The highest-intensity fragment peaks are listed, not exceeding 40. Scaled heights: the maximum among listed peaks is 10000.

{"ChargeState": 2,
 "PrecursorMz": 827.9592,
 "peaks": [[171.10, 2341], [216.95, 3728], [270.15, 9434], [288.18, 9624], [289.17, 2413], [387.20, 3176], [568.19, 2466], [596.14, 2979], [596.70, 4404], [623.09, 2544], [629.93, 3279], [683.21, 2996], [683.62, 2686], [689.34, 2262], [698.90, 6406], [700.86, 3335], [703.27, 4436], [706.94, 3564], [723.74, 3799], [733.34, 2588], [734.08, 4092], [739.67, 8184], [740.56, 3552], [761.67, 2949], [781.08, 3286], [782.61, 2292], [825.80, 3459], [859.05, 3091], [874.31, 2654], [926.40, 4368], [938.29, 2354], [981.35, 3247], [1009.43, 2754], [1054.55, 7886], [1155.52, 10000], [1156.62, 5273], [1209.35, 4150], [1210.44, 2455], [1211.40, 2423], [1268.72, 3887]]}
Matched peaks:
289.17	y3+
926.40	y10+
1054.55	y12+
1155.52	y13+
1268.72	y14+
734.08	y16++
288.18	b3+
387.20	b4+
171.10	b2-H2O+
270.15	b3-H2O+
1156.62	y13+ 13C
Peptide matches:
  STVVITGASSGVGLHAAK (prob. 0.90)
Mods: none | Theoretical neutral mass: 1653.9050 Da | Protein's organism: Trichodesmium erythraeum | Measured neutral mass: 1653.904 Da

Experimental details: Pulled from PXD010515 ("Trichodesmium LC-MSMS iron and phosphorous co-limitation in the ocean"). Taxon: Trichodesmium erythraeum IMS101. Recorded for this sample: strain: IMS101. Protein cleavage by trypsin. Spectra were acquired on Orbitrap Fusion. The fragment scans are low resolution (about ±0.5 m/z).